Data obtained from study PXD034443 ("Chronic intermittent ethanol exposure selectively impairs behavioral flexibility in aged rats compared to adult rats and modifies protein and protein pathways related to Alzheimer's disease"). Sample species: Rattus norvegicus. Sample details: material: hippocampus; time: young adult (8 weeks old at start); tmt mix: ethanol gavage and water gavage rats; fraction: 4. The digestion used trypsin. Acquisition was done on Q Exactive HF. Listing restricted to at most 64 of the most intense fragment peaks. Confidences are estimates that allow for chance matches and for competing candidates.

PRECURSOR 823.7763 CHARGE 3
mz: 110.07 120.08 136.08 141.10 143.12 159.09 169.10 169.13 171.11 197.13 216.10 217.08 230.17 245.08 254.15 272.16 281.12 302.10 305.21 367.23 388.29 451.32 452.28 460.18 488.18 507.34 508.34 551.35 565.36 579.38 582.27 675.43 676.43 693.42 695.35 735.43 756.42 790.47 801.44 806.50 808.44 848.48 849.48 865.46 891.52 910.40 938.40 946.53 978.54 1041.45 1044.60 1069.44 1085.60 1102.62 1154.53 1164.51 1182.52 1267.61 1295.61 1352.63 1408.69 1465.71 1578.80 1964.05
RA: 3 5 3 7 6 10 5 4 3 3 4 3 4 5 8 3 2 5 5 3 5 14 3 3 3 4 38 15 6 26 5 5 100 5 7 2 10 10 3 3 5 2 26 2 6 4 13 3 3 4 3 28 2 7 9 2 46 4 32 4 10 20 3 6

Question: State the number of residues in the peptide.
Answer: Its length is 20 residues.

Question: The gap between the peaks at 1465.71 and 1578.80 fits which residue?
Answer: Subtraction gives 113.09, which matches the residue mass of leucine or isoleucine (L/I) (113.08).

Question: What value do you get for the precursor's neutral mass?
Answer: The expression (m/z − 1.00728) × 3 evaluates to 2468.307 Da.

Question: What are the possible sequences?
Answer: DEGWLAEHMLILGITNPAGK[TMTpro] (high, 99%)

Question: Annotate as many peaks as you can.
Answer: y1 at 451.32, y2 at 508.34, y3 at 579.38, y4 at 676.43, y5 at 790.47, y6 at 891.52, b2 at 245.08, b3 at 302.10, b4 at 488.18, b8 at 938.40, b9 at 1069.44, b10 at 1182.52, b11 at 1295.61, b12 at 1408.69, b13 at 1465.71, b14 at 1578.80, y8-17 at 1044.60, b10-18 at 1164.51, a2 at 217.08, a4 at 460.18, a8 at 910.40, a9 at 1041.45, a10 at 1154.53, a11 at 1267.61, int(PA-28) at 141.10, int(LG-28) at 143.12, int(PA) at 169.10, int(LG) at 171.11, int(TN) at 216.10, int(GIT-18) at 254.15, int(GIT) at 272.16, imm H at 110.07, imm W at 159.09, tag ion at 305.21